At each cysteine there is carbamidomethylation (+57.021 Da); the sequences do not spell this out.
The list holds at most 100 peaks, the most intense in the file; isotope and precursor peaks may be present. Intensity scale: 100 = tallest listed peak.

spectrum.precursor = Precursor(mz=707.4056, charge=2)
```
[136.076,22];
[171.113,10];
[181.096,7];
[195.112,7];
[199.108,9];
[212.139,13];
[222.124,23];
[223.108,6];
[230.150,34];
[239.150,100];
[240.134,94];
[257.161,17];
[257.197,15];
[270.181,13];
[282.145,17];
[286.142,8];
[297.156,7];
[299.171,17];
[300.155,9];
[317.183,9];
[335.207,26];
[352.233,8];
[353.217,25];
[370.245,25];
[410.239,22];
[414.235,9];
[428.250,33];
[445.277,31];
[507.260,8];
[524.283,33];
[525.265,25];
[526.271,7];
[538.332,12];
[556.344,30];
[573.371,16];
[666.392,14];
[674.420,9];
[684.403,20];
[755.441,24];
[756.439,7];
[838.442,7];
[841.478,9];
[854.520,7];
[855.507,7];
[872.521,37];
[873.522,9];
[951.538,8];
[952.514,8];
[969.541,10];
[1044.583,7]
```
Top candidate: QKLGDPTTKKQAV, probability 99%
Elemental formula: C61H108N18O20 | Calculated mass: 1412.7987 Da | Intensity explained: 75% | Backbone bonds with an ion: 7 of 12 | Source protein: Photosystem II CP47 reaction center protein (psbB, A0A109RTM3) | Position in protein: 496-508 | Order not fixed by the main ion series: Q1-K2, G4-D5, P6-T7, Q11-V13
Peak identities: 239.150 (b2-H2O), 240.134 (b2-NH3), 872.521 (y8), 230.150 (internal-TK), 524.283 (b5-H2O), 428.250 (y4-NH3), 445.277 (y4), 556.344 (y5-NH3), 525.265 (b5-NH3), 370.245 (b3), 353.217 (b3-NH3), 410.239 (b4-NH3), 684.403 (internal-PTTKKQ), 257.161 (b2), 299.171 (y3-H2O), 573.371 (y5), 257.197 (internal-KK), 212.139 (internal-TK-H2O), 969.541 (b9), 171.113 (y2-H2O), 414.235 (internal-KLGD), 300.155 (y3-NH3), 199.108 (internal-PT), 873.522 (y8 iso1), 674.420 (y6), 317.183 (y3), 352.233 (b3-H2O), 286.142 (internal-LGD), 952.514 (b9-NH3), 181.096 (internal-PT-H2O), 526.271 (b5-NH3 iso1)

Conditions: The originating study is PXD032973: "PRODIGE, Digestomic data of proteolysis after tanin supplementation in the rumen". The sample analysed here came from Medicago x varia. Which protease was used? None; the peptides were measured undigested.